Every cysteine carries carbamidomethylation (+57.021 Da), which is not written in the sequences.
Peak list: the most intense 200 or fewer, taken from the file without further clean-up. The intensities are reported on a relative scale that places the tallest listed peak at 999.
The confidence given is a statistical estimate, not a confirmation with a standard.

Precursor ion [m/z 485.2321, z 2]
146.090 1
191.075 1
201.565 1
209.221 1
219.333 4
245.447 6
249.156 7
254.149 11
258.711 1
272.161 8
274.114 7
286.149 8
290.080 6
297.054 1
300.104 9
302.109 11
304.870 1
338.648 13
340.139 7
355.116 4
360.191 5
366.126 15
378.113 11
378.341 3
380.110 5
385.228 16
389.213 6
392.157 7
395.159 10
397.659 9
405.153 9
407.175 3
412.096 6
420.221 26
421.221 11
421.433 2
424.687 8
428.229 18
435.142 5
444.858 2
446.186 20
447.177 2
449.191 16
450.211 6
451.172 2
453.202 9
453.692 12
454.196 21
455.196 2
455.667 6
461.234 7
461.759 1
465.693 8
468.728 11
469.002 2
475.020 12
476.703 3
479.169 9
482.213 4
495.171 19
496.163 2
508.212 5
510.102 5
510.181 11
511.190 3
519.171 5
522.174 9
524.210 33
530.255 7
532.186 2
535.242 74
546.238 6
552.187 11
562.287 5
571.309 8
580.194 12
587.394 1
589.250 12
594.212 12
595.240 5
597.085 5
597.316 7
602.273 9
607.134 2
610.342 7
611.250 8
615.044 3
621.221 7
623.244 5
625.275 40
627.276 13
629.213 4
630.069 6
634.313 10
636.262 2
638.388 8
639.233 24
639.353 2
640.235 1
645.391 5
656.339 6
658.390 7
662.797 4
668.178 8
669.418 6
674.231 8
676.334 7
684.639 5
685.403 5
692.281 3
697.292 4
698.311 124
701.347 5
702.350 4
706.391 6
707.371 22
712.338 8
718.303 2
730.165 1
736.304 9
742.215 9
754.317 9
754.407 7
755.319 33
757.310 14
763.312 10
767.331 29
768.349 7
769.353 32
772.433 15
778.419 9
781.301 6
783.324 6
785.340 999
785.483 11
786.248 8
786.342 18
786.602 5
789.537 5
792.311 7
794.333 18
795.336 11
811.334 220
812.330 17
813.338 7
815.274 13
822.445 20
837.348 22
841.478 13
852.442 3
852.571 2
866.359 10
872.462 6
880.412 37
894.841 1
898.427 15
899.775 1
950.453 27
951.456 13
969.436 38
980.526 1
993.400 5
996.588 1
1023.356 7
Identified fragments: 420.221 = y3 | 535.242 = y4 | 698.311 = y5 | 785.340 = y6 | 898.427 = y7 | 272.161 = b3 | 767.331 = y6-H2O | 880.412 = y7-H2O | 254.149 = b3-H2O | 718.303 = b6-H2O | 274.114 = int(WS) | 302.109 = int(DW) | 366.126 = int(SYD) | 421.221 = y3 13C | 786.342 = y6 13C
First choice: AISYDWSK, probability 99%
Mods: none; Monoisotopic mass: 968.4603 Da; Mass error: -11.0 ppm; Share of listed intensity explained: 49%; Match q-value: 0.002; Protein match: Poly(A)+ RNA export protein (PDIGIT_LOCUS11850, A0A9W4UM52); Position in protein: 334-341; Termini: one end was not made by the enzyme

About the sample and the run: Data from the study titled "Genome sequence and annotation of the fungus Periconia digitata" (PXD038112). The sample under study is from Periconia digitata. Proteomic data were generated to support genome annotation of the fungus Periconia digitata, grown in several liquid media. Mycelium proteins were extracted sequentially with different buffers and analysed by LC-MS/MS. Recorded for this sample: strain: Y3 (CNCM I-4278); material: mycelium. The enzyme used for digestion was trypsin. These spectra were measured on timsTOF Pro.